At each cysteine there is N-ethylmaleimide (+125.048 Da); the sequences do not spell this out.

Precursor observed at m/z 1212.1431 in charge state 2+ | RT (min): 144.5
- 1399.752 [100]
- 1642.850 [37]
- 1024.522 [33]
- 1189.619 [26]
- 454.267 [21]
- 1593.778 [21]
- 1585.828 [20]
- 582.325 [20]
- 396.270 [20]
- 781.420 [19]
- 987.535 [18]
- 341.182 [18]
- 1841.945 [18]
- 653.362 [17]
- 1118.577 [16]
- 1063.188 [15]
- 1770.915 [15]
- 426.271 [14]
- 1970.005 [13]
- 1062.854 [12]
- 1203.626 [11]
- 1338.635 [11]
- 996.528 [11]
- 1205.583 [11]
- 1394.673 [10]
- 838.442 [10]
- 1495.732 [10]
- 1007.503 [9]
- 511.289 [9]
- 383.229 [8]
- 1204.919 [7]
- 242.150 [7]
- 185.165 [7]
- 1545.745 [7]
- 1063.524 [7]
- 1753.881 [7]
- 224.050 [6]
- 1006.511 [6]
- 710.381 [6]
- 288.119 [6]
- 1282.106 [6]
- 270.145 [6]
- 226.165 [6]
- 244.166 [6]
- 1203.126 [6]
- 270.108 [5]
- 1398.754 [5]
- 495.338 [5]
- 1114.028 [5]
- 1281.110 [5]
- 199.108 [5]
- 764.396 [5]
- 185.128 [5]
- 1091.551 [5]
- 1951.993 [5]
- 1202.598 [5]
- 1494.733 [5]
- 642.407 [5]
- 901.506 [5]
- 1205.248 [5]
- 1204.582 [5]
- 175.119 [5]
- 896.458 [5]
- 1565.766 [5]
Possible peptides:
  APTAIQAQGWPIAMSGSNFVGIAK(+8.01) 0.99
Error: +6.5 ppm
Matched intensity: 72%
Bonds covered: 15 of 23
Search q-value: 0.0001
Order not fixed by the main ion series: A1-T3, P11-I12, S15-N18, G21-I22, A23-K24
Assignments: {"internal AI": 185.128, "internal PT": 199.108, "y2": 226.165, "a3": 242.150, "b3": 270.145, "b4": 341.182, "internal PTAI": 383.229, "y4": 396.270, "a5": 426.271, "b5": 454.267, "y5": 495.338, "internal PTAIQ": 511.289, "b6": 582.325, "y6": 642.407, "b7": 653.362, "b8-NH3": 764.396, "b8": 781.420, "b9": 838.442, "y10": 987.535, "a10": 996.528, "b10-H2O": 1006.511, "b10-NH3": 1007.503, "b10": 1024.522, "y11": 1118.577, "y12": 1189.619, "precursor-H2O++": 1203.126, "precursor-NH3++": 1203.626, "y14": 1399.752, "y15": 1585.828, "y16": 1642.850, "y17-NH3": 1753.881, "y17": 1770.915, "y18": 1841.945, "y19-H2O": 1951.993, "y19": 1970.005}

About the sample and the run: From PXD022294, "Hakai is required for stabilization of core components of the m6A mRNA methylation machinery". Source species: Drosophila melanogaster. The digest was prepared with trypsin. Instrument: Q Exactive Plus (fragmentation by HCD).